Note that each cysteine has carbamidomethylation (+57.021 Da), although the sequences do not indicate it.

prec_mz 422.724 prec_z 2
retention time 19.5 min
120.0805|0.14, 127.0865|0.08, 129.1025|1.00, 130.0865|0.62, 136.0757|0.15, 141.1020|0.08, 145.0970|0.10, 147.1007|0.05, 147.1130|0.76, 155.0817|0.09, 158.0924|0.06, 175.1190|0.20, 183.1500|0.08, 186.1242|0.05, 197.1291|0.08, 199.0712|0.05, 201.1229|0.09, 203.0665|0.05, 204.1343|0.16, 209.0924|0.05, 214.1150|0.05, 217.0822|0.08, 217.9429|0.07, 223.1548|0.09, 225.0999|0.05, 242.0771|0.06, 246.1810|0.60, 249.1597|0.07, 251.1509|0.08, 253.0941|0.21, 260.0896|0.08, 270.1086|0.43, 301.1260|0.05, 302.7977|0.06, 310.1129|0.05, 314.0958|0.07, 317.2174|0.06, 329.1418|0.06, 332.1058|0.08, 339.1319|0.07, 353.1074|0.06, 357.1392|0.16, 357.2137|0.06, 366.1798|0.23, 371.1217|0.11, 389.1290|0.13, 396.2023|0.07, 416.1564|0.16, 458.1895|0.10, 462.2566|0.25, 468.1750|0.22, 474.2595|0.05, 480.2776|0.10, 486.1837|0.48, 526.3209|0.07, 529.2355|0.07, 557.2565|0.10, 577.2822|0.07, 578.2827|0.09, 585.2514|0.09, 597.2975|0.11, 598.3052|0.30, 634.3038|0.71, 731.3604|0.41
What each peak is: 129.1025 [y1-H2O], 130.0865 [y1-NH3], 147.1130 [y1], 183.1500 [a2], 242.0771 [int. GDS-H2O], 246.1810 [y2], 260.0896 [int. GDS], 270.1086 [int. PGD], 314.0958 [int. DSE-H2O], 332.1058 [int. DSE], 357.1392 [int. PGDS], 357.2137 [y3-H2O], 366.1798 [y7 2+], 389.1290 [int. GDSE], 462.2566 [y4], 486.1837 [int. PGDSE], 577.2822 [y5], 585.2514 [int. PGDSEV], 634.3038 [y6], 731.3604 [y7]
Candidate: IPGDSEVK - 99%
Elemental formula: C36H61N9O14
Monoisotopic mass: 843.4338 Da
Explained intensity: 61%
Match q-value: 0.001
Taxon: Proteus mirabilis
Measured neutral mass: 843.433 Da

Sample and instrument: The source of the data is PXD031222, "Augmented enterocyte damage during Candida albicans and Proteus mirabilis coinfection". Species listed for the study: Candida albicans and Proteus mirabilis HI4320. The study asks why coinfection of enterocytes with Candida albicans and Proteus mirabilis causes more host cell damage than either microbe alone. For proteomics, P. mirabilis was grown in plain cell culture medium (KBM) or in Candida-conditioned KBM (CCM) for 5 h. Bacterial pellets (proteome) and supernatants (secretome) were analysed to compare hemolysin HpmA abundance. The sample: strain: HI4320; medium: KBM cell culture medium; treatment: none (unconditioned medium); time: 5 h. Proteolysis was carried out with trypsin. For these measurements the instrument was Q Exactive HF.